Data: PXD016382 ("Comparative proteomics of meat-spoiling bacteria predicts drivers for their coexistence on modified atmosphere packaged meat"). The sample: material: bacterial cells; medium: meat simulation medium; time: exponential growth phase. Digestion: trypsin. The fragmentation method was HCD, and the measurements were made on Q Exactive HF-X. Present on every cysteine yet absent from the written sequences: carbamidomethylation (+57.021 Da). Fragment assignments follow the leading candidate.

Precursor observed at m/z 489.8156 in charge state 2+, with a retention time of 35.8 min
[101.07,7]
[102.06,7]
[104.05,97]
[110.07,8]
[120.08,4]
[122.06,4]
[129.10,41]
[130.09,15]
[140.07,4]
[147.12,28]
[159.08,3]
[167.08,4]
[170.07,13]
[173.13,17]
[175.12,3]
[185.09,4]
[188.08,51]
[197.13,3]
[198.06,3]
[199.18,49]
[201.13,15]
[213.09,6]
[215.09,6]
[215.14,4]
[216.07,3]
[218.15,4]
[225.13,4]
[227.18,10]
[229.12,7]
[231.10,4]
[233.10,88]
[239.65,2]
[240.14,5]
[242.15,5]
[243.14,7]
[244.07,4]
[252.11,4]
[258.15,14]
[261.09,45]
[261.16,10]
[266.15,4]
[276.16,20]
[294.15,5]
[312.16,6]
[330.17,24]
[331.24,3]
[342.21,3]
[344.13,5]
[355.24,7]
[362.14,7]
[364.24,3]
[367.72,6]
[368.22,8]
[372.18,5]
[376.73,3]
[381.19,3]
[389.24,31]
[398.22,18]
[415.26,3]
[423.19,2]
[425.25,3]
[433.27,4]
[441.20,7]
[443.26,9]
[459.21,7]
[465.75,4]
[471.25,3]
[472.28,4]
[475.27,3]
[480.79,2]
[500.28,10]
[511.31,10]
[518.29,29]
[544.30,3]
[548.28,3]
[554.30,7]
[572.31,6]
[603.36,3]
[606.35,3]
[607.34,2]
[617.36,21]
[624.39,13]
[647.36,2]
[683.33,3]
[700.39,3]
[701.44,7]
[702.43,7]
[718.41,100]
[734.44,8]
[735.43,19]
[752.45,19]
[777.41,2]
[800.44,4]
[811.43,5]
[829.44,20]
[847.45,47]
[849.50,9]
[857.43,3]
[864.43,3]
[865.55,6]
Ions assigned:
  199.18 a2
  129.10 y1-H2O
  147.12 y1
  735.43 y6-NH3
  752.45 y6
  398.22 y3
  130.09 y1-NH3
  624.39 y5
  227.18 b2
  511.31 y4
  261.16 y2
  110.07 immonium H
  368.22 y6-NH3²⁺
  355.24 b3
  101.07 immonium Q
  701.44 b6-NH3
  433.27 y7²⁺
  381.19 y3-NH3
  376.73 y6²⁺
Best candidate: IIQLIHNK
How sure: 0.99
Could also be: none in contention
PTMs: none | Monoisotopic mass: 977.6022 Da | Explained intensity: 23% | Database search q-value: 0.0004 | Precursor neutral mass: 977.617 Da
Probable second peptide in the scan: METVELEK, 2+, precursor 489.75. Ions: b2 261.09, y2 276.16, b3 362.14, y3 389.24, y4 518.29, y5 617.36, y6 718.41, y7 847.45